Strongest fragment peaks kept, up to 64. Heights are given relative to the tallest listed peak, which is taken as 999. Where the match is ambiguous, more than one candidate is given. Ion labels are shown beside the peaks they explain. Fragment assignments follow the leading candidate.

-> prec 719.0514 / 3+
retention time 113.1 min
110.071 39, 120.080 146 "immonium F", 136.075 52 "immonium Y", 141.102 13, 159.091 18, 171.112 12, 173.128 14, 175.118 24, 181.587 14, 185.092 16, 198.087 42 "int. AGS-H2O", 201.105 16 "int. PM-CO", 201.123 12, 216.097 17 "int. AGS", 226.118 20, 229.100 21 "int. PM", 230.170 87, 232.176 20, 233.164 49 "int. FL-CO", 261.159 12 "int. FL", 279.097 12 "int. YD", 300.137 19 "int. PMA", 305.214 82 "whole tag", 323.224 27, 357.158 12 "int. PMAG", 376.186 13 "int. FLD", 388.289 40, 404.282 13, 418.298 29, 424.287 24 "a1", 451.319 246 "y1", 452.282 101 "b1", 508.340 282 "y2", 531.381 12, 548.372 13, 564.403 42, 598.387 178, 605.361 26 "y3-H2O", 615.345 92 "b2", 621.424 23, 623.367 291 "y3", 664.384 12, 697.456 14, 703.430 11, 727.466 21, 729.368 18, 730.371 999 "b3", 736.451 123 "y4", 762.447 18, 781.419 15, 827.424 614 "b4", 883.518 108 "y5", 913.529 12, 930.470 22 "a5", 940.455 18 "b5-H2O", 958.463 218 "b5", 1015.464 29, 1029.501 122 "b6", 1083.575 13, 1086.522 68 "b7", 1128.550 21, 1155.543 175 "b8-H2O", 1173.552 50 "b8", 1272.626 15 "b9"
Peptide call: [+304.2071]-FYDPMAGSVFLDGK[+304.2071]
Posterior probability: 0.99
Elemental formula: C88[13C]14H153N17[15N]4O27S; Error: +0.3 ppm; Bond coverage: 13 of 13; Neutral mass: 2154.132 Da; Residues the ladder does not order: none

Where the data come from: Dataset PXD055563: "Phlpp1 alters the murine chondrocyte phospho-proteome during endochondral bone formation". Species sampled: Mus musculus. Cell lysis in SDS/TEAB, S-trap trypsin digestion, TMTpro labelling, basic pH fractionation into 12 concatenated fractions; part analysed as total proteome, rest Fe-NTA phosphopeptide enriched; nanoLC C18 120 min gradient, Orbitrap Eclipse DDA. Sample details: material: chondrocytes; extract: total protein (unenriched); fraction: 12. For digestion, trypsin was used.